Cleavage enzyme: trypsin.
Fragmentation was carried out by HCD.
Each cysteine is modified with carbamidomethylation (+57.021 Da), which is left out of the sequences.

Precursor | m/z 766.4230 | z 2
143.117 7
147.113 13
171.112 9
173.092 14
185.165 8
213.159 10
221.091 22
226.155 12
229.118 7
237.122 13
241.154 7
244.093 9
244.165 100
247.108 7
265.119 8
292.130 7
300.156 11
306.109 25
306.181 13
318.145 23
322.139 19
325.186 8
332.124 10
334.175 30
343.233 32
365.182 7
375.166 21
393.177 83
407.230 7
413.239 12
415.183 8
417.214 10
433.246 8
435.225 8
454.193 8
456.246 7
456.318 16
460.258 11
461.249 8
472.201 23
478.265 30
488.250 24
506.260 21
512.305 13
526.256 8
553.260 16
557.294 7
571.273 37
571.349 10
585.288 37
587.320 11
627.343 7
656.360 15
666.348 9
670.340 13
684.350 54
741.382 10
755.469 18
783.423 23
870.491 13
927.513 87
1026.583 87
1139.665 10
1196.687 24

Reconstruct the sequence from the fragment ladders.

Neutral mass 1530.831 Da (precursor m/z 766.4230, 2+).

y series | from C-terminus | start H2O + H+ (19.018):
y1 147.113: +128.095 = K
y2 244.165: +97.052 = P
y3 343.233: +99.068 = V
y4 456.318: +113.085 = L/I
y5 571.349: +115.031 = D
y7 755.469: +184.120 = maybe A + L/I; order not shown
y8 870.491: +115.022 = D
y9 927.513: +57.022 = G
y10 1026.583: +99.070 = V
y11 1139.665: +113.082 = L/I
y12 1196.687: +57.022 = G
Subtract the last y ion from the whole peptide (MH+): 335.15 = an unassigned stretch

b ladder (N-terminus first), start = proton (1.007):
b2 173.092: +172.085 = maybe A + T; order not shown
b4 393.177: +220.085 = maybe G + Y; order not shown
b5 506.260: +113.083 = L/I

Across the two ladders, b 173.092 to the complement of y 1196.687: 163.07 = Y

Putting the steps together: {172.085}YGLVGD{184.120}DLVPK. This is not a full sequence. Leu and Ile weigh the same, so both are written L.

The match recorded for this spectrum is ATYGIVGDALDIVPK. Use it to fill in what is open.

AT accounts for the 172.085 gap (calc. 172.085).
AL accounts for the 184.120 gap (calc. 184.121).
Its calculated mass is 1530.829 Da, and the precursor gives 1530.831.

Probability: 99%
Assigned peaks:
| m/z | ion |
|---|---|
| 143.117 | internal GI-CO |
| 147.113 | y1 |
| 171.112 | internal GI |
| 173.092 | b2 |
| 185.165 | internal IV-CO |
| 213.159 | internal IV |
| 221.091 | internal YG |
| 226.155 | y2-H2O |
| 229.118 | internal LD |
| 237.122 | internal TY-CO |
| 244.093 | internal GDA |
| 244.165 | y2 |
| 247.108 | internal TY-H2O |
| 265.119 | internal TY |
| 300.156 | internal DAL |
| 318.145 | b3-H2O |
| 322.139 | internal TYG |
| 334.175 | internal YGI |
| 343.233 | y3 |
| 365.182 | a4 |
| 375.166 | b4-H2O |
| 393.177 | b4 |
| 413.239 | internal ALDI |
| 415.183 | internal DALD |
| 433.246 | internal YGIV |
| 435.225 | internal TYGI |
| 456.318 | y4 |
| 478.265 | a5 |
| 488.250 | b5-H2O |
| 506.260 | b5 |
| 571.349 | y5 |
| 587.320 | b6-H2O |
| 755.469 | y7 |
| 870.491 | y8 |
| 927.513 | y9 |
| 1026.583 | y10 |
| 1139.665 | y11 |
| 1196.687 | y12 |